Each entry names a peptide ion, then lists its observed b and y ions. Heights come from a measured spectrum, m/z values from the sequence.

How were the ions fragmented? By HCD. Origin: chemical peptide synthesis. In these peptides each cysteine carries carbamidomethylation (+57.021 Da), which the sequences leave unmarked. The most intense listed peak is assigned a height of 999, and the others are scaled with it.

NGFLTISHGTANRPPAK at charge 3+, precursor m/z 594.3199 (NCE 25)
147.1128	16	y1
172.0717	171	b2
319.1401	423	b3
377.2219	4	y7++
412.2554	19	y4
432.2242	50	b4
456.2565	17	y9++
514.7616	3	b10++
524.7859	47	y10++
533.2719	11	b5
568.3020	165	y11++
624.8440	177	y12++
646.3559	2	b6
675.3679	699	y13++
682.3995	15	y6
685.3522	8	b13++
731.9099	999	y14++
753.4366	15	y7
805.4441	253	y15++
817.9235	22	b16++
833.9548	139	y16++
854.4843	10	y8
911.5057	27	y9
1048.5647	7	y10
1135.5967	6	y11

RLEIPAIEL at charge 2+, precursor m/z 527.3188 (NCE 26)
132.1019	200	y1
261.1445	139	y2
305.1896	72	b5++
340.7081	65	b6++
374.2286	39	y3
397.2502	51	b7++
399.2350	46	b3
461.7715	52	b8++
512.3191	184	b4
542.3184	64	y5
680.4090	824	b6
793.4930	999	b7
922.5356	335	b8

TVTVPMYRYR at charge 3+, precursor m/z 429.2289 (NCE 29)
175.1190	52	y1
201.1234	185	b2
302.1711	17	b3
329.1770	7	y4++
338.1823	8	y2
443.2236	969	y6++
492.7578	137	y7++
543.2817	999	y8++
592.8159	92	y9++
657.3467	8	y4
788.3872	9	y5
885.4399	198	y6

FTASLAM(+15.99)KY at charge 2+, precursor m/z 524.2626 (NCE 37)
182.0812	105	y1
249.1234	640	b2
310.1761	999	y2
320.1605	55	b3
321.1700	39	y5++
364.6860	10	y6++
407.1925	47	b4
457.2115	570	y3
528.2487	579	y4
641.3327	206	y5
728.3647	357	y6
738.3491	21	b7
799.4019	389	y7
900.4495	154	y8

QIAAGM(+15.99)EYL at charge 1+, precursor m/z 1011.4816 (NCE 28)
242.1499	458	b2
313.1870	407	b3
384.2242	531	b4
628.2647	412	y5
699.3018	639	y6
717.3236	575	b7
770.3389	999	y7
880.3869	864	b8

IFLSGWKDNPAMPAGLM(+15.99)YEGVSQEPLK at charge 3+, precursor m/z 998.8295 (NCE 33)
147.1128	267	y1
260.1969	111	y2
261.1598	670	b2
357.2496	999	y3
374.2438	114	b3
486.2922	137	y4
531.2744	83	b9++
579.8007	62	b10++
614.3508	111	y5
615.3193	53	b11++
701.3828	507	y6
704.3766	122	b6
729.3659	48	b13++
769.3820	115	y14++
800.4512	102	y7
817.9084	280	y15++
857.4727	512	y8
947.4985	114	b8
986.5153	370	y9
1061.5415	397	b9
1149.5786	498	y10
1229.6313	144	b11
1296.6140	133	y11
1319.6195	33	b24++
1360.6719	232	b12
1409.6981	37	y12
1466.7196	110	y13
1537.7567	45	y14
1634.8094	152	y15

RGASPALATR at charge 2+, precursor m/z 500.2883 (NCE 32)
175.1190	999	y1
270.6481	22	b6++
276.1666	43	y2
285.1670	23	b3
314.6925	19	y6++
327.1901	118	b7++
347.2037	27	y3
362.7086	85	b8++
372.1990	160	b4
413.2325	31	b9++
460.2878	29	y4
531.3250	31	y5
540.2889	440	b6
628.3777	323	y6
653.3729	633	b7
715.4097	163	y7
724.4100	576	b8
786.4468	176	y8
825.4577	496	b9
843.4683	801	y9

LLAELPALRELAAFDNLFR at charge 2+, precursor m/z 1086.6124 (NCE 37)
175.1190	667	y1
227.1754	728	b2
298.2125	249	b3
322.1874	92	y2
427.2551	330	b4
549.3143	999	y4
664.3413	68	y5
816.9465	206	y14++
873.4885	714	y15++
882.4468	165	y7
953.4839	130	y8
1066.5680	176	y9
1195.6106	236	y10
1290.7780	72	b12
1623.9105	537	b15
1737.9534	89	b16

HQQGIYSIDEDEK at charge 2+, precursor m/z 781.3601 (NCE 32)
147.1128	306	y1
266.1248	999	b2
276.1554	497	y2
391.1823	287	y3
394.1833	138	b3
407.6957	27	b7++
451.2048	132	b4
499.7193	6	y8++
520.2249	364	y4
564.2889	356	b5
635.2519	467	y5
712.8306	33	y12++
727.3522	245	b6
748.3359	185	y6
814.3842	140	b7
835.3680	447	y7
927.4683	80	b8
998.4313	483	y8
1042.4952	175	b9
1111.5154	69	y9
1168.5369	417	y10
1171.5378	57	b10
1286.5648	224	b11
1296.5955	253	y11
1415.6074	89	b12
1424.6539	88	y12